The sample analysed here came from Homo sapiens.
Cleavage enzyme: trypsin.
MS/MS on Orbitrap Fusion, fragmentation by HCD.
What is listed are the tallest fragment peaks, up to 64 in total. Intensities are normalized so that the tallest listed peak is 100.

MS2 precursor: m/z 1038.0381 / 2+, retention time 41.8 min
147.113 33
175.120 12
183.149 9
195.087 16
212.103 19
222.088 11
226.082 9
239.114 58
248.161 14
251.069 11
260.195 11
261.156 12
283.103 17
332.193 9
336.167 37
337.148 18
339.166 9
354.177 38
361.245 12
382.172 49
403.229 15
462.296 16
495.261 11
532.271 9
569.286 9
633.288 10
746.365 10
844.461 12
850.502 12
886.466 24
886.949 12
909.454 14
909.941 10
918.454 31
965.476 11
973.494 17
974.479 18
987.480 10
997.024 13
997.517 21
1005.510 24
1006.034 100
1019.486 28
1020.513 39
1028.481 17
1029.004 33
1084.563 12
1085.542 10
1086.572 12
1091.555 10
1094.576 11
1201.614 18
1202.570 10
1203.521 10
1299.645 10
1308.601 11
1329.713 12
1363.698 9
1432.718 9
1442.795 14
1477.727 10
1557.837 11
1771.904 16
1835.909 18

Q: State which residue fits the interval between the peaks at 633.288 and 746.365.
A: The distance between the peaks is 113.077, which fits the residue mass of leucine or isoleucine (L/I), 113.084.

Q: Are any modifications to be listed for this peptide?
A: Yes, the peptide is modified: oxidation on M2.

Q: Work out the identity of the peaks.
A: 147.113 = y1 | 261.156 = y2 | 332.193 = y3 | 403.229 = y4 | 532.271 = y5 | 844.461 = y8 | 973.494 = y9 | 1086.572 = y10 | 1201.614 = y11 | 1329.713 = y12 | 1442.795 = y13 | 1557.837 = y14 | 633.288 = b5 | 746.365 = b6 | 965.476 = y17-NH3++ | 1084.563 = b9-H2O | 1085.542 = b9-NH3 | 1006.034 = precursor-CH4SO++

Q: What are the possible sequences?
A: KM(+15.99)EIDLKDLEAQIEAANK
Confidence in the match: 99%

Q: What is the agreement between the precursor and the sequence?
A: Calculated m/z: 1038.0381; error: 0.0 ppm.

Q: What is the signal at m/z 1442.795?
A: The ion y13 accounts for m/z 1442.795: the last 13 residues (LKDLEAQIEAANK), charge 1+.